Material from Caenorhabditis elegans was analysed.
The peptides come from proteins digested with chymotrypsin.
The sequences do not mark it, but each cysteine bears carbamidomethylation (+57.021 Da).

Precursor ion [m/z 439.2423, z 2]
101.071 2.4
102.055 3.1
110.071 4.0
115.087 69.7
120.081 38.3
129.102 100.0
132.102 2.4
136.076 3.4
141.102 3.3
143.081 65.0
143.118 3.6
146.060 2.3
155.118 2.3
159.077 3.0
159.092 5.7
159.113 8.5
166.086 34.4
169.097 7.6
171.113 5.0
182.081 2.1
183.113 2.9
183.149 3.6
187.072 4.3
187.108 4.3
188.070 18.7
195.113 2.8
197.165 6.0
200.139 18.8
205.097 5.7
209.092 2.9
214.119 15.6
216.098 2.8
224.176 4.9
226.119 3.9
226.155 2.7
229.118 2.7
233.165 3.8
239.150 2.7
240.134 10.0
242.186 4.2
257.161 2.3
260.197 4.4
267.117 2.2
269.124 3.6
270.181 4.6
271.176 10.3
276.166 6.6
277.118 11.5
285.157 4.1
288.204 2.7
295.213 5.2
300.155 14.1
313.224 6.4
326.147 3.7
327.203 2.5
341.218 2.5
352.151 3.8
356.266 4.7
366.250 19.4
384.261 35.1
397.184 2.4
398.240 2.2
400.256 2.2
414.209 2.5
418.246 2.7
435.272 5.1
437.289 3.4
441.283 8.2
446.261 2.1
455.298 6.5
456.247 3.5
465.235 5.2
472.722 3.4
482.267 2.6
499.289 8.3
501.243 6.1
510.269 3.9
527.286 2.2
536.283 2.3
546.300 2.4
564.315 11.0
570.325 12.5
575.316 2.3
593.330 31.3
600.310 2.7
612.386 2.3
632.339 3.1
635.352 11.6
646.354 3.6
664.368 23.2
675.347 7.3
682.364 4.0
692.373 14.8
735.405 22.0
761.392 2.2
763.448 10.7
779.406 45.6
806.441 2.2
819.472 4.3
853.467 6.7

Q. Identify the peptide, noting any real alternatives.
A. AAAAKLGEF (high, 99%)

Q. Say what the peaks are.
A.
y(1) 166.086
y(3) 352.151
y(4) 465.235
y(5) 593.330
y(6) 664.368
y(7) 735.405
y(8) 806.441
b(2) 143.081
b(3) 214.119
b(4) 285.157
y(2)-H2O 277.118
y(5)-H2O 575.316
y(6)-H2O 646.354
a(2) 115.087
a(4) 257.161
internal-AAK 271.176
internal-LGE 300.155
internal-AKL 313.224
internal-AAKL 384.261
immonium E 102.055
immonium F 120.081

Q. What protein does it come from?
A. Probable serine/threonine-protein phosphatase PP2A regulatory subunit (paa-1, Q09543), residues 186 to 194.

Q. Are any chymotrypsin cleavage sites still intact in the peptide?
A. 1 (after L6).